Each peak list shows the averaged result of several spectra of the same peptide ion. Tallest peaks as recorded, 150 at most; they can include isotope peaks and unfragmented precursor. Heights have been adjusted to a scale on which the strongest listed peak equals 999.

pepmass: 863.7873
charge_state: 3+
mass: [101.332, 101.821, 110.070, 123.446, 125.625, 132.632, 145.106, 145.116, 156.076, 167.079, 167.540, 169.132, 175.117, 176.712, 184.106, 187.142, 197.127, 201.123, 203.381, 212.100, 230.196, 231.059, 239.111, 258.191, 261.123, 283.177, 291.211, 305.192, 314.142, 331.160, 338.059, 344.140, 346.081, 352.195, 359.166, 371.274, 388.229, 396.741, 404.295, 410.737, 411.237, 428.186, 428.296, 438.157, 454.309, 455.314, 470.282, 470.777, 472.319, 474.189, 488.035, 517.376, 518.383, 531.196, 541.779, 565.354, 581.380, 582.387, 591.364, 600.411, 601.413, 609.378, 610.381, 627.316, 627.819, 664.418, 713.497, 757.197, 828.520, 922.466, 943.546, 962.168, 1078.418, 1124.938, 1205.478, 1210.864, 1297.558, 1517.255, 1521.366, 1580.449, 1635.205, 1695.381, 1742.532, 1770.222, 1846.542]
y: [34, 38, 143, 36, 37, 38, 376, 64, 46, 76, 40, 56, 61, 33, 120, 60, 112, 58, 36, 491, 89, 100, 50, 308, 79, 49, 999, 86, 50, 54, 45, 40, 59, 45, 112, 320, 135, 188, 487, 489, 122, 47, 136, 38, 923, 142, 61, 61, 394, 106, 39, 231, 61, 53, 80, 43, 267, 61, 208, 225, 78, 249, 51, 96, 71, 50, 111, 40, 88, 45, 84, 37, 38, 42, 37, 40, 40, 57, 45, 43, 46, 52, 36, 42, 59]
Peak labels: y1 +K[+144.1021] = 291.211, y2 +I = 404.295, y3 +L = 517.376, y4 +M[+15.9949] = 664.418, b1 +[+144.1021]-I = 258.191, b2 +I = 371.274, b3 +T = 472.319, b4 +H = 609.378, b4^2 = 305.192, b6^2 +PN = 410.737, b8^2 +FN[+0.9840] = 541.779, b10^2 +GN = 627.316, y4-CH4SO = 600.411, y5-CH4SO = 713.497, y6-CH4SO = 828.520, y7-CH4SO = 943.546, b3-H2O = 454.309, b4-H2O = 591.364, a1 = 230.196, a4 = 581.380, int(PN-CO) = 184.106, int(PN) = 212.100, int(DN[+0.9840]) = 231.059, int(TH) = 239.111, int(IM[+15.9949]) = 261.123, int(LDN[+0.9840]) = 344.140, int(DN[+0.9840]D) = 346.081, int(ITH) = 352.195, int(PNF) = 359.166, int(PNFN[+0.9840]) = 474.189, immonium H = 110.070, whole tag = 145.106, b6^2 isotope = 411.237, b3-H2O isotope = 455.314, y3 isotope = 518.383, a4 isotope = 582.387, y4-CH4SO isotope = 601.413, b4 isotope = 610.381, b10^2 isotope = 627.819
Possible identities:
1) [+144.1021]-IITHPNFN[+0.9840]GNTLDN[+0.9840]DIM[+15.9949]LIK[+144.1021], 80%
2) [+144.1021]-IITHPNFN[+0.9840]GN[+0.9840]TLDNDIM[+15.9949]LIK[+144.1021], 15%
Positional isomers that this scan does not fully resolve.

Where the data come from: The sample was sourced from Arabidopsis thaliana. Acquired with HCD fragmentation.